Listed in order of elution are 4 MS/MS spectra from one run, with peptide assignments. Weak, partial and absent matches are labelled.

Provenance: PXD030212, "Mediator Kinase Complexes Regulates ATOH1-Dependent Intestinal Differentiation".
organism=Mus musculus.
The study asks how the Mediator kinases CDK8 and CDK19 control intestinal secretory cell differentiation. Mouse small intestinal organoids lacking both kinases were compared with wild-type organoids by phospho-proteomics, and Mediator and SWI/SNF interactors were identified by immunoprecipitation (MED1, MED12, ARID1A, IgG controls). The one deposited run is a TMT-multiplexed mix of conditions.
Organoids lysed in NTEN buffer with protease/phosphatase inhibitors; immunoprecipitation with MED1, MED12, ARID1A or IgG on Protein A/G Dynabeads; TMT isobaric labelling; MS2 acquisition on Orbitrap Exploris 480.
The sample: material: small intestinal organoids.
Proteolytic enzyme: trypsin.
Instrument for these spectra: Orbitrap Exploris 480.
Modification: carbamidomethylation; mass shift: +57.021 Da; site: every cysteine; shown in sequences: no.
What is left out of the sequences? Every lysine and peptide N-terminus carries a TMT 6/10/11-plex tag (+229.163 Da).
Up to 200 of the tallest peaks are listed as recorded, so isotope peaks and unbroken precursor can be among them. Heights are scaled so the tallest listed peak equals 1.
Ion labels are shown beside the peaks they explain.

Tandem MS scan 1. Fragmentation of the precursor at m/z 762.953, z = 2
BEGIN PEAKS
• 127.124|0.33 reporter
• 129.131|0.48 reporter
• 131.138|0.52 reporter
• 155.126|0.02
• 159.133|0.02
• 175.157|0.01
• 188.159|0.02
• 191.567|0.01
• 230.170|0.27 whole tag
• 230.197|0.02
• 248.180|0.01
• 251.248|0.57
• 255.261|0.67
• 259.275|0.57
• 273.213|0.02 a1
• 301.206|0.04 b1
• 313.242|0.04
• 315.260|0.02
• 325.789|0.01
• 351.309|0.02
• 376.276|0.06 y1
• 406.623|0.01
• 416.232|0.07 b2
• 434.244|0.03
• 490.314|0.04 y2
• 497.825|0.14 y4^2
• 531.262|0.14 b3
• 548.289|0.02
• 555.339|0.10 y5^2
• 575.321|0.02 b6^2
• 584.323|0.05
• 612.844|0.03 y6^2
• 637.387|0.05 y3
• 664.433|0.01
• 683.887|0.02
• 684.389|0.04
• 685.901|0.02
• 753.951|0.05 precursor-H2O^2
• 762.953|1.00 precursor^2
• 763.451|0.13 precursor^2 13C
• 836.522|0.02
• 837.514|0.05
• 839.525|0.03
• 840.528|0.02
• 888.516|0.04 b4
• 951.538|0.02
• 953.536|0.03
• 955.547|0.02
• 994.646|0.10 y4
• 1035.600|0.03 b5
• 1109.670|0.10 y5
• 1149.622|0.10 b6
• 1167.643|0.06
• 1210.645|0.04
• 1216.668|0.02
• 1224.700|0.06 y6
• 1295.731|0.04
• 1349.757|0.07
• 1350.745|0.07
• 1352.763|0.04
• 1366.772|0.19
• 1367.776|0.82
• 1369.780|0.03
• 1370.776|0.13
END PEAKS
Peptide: ADN[Deamidated]KFNK
Confidence in the match: 0.99
Elemental formula: C60[13C]12H116N13[15N]3O19 | Backbone bonds with an ion: 6 of 6 | From protein: Immunoglobulin G-binding protein A (spa, P38507)

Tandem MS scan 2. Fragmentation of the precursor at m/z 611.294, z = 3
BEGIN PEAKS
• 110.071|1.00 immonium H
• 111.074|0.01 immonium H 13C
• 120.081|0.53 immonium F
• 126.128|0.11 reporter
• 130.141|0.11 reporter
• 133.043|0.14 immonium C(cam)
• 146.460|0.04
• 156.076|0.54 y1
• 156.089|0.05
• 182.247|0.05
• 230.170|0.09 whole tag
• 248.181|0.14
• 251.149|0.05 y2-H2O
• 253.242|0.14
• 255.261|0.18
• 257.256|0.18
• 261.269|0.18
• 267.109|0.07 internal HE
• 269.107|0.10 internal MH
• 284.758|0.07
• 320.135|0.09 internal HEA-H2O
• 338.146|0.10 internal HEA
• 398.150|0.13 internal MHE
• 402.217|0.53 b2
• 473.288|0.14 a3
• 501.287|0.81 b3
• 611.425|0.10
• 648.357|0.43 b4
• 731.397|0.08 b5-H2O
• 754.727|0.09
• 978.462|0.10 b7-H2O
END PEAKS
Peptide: GDVFTCSVMHEALH
Confidence in the match: 0.75

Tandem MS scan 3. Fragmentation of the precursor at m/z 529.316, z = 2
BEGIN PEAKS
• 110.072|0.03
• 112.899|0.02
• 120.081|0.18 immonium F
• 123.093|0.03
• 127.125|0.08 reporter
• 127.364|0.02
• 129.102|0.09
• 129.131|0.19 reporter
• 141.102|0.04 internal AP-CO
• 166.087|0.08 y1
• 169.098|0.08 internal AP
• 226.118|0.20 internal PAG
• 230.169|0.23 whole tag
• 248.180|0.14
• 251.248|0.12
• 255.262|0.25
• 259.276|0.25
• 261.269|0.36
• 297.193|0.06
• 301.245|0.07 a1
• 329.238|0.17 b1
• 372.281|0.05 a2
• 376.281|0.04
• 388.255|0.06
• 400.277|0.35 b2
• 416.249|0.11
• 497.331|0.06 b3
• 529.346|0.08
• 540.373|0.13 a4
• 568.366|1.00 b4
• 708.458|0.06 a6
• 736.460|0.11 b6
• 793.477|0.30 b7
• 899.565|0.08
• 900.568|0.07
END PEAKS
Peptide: VAPAPAGVF
Confidence in the match: 0.99
Elemental formula: C48[13C]4H81N10[15N]O12 | Backbone bonds with an ion: 7 of 8 | From protein: Dihydrolipoyllysine-residue acetyltransferase component of pyruvate dehydrogenase complex, mitochondrial (Dlat, Q8BMF4)

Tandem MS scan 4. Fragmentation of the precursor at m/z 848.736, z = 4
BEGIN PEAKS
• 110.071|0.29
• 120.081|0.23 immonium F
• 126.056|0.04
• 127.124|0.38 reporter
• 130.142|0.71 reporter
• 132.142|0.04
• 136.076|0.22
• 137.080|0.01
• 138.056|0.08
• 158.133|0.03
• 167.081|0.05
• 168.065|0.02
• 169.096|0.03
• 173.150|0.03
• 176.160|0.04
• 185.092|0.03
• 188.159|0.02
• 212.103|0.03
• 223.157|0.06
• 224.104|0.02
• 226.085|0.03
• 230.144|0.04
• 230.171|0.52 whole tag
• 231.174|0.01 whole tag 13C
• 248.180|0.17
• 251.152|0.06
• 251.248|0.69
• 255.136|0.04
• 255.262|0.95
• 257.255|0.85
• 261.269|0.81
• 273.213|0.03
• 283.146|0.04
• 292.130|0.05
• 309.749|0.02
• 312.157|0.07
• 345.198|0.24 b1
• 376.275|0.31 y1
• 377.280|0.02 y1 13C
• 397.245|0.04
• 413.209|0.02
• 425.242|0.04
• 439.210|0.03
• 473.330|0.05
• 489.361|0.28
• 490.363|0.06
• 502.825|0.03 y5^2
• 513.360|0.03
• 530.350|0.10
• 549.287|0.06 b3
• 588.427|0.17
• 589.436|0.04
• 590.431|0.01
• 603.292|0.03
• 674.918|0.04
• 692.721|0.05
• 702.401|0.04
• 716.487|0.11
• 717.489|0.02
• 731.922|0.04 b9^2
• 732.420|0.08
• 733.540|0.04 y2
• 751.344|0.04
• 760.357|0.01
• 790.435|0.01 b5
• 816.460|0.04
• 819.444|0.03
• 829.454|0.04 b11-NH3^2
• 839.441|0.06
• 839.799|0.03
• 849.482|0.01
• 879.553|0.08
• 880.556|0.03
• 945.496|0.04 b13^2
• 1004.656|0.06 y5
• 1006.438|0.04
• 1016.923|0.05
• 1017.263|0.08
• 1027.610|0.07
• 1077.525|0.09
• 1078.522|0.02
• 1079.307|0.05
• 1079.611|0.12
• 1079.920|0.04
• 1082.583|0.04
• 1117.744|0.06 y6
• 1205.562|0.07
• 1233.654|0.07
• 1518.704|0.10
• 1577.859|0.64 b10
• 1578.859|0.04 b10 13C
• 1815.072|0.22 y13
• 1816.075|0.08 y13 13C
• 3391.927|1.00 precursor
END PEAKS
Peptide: N[Deamidated]GFIQSLKDDPSQSANLLAEAKK
Confidence in the match: 0.90
Elemental formula: C139[13C]16H255N33[15N]4O46 | Backbone bonds with an ion: 10 of 22 | From protein: Immunoglobulin G-binding protein A (spa, P38507)